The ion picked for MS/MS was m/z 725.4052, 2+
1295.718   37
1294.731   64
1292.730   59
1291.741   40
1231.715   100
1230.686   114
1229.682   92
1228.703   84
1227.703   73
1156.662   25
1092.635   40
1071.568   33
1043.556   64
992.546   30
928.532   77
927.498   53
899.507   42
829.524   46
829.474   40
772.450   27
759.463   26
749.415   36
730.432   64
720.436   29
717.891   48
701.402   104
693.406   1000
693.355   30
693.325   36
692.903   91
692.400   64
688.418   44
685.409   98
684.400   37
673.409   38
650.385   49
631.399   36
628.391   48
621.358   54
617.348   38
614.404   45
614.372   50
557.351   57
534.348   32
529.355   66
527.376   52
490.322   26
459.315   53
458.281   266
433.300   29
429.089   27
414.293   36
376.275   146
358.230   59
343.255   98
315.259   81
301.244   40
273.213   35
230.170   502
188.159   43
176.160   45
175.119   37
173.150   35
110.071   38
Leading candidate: [+229.1629]-LDVGSPEM[+15.9949]K[+229.1629]
Certainty: 0.99
Alternative assignments: -
Precursor error: +0.5 ppm
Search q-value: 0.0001
From protein: B-cell receptor-associated protein (Bcap31, A0A0G2JXK2)
Position in protein: 202-210
Organism: Rattus norvegicus
Neutral mass: 1448.796 Da
Interpreted peaks: 230.170 is whole tag, 315.259 is a1, 343.255 is b1, 376.275 is y1, 458.281 is b2, 459.315 is y2-CH4SO, 529.355 is a3, 557.351 is b3, 614.372 is b4, 673.409 is a5, 685.409 is y4-CH4SO, 693.406 is parent-CH4SO^2+, 701.402 is b5, 749.415 is y4, 899.507 is a7, 927.498 is b7, 928.532 is y7-CH4SO, 1043.556 is y8-CH4SO

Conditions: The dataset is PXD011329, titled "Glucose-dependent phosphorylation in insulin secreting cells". Material from Rattus norvegicus was analysed. Sample details: strain: INS-1E; material: cell lysate; medium: Krebs-Ringer bicarbonate HEPES buffer; multiplexed conditions: high glucose 16.7 mM and low glucose 2.5 mM at 5, 30 and 60 min. Enzyme: trypsin. Run on LTQ Orbitrap Elite.